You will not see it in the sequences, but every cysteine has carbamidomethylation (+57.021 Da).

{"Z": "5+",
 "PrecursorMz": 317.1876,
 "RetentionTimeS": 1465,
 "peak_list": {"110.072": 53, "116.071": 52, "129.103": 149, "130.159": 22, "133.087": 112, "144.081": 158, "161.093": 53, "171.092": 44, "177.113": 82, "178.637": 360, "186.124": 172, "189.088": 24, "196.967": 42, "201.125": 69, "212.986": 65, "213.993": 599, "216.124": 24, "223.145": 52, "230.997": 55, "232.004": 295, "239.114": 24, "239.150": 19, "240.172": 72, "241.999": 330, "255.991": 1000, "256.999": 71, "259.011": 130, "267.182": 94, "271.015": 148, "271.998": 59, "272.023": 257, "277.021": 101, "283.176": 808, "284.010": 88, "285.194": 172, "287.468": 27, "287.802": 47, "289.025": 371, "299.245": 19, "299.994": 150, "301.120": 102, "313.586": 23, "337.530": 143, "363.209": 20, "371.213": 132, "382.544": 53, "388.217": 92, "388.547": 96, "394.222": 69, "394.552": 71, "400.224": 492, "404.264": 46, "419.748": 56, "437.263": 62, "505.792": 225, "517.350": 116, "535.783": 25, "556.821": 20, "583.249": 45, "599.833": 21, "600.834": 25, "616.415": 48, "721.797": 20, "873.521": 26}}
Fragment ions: [(404.264, "y3 +RTK"), (517.350, "y4 +L"), (616.415, "y5 +V"), (873.521, "y7 +EQ"), (437.263, "y7^2+"), (505.792, "y8^2+ +H"), (337.530, "y8^3+"), (371.213, "y9^3+ +T"), (599.833, "y10^2+ +S"), (400.224, "y10^3+"), (186.124, "b2 +GK"), (285.194, "b3 +V"), (129.103, "y1-H2O"), (116.071, "y2-NH3^2+"), (267.182, "b3-H2O"), (313.586, "prec-H2O^5+"), (110.072, "imm. H")]
First choice: GKVVSTHEQVLRTK, 99%
Cleavages seen: 9 of 13 | Source protein: Keratin, type I cytoskeletal 14 (KRT14, P02533) | Order not shown by the fragments: G1-K2, E8-Q9, R12-K14

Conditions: Biological source: Homo sapiens. Fragmentation was done with HCD.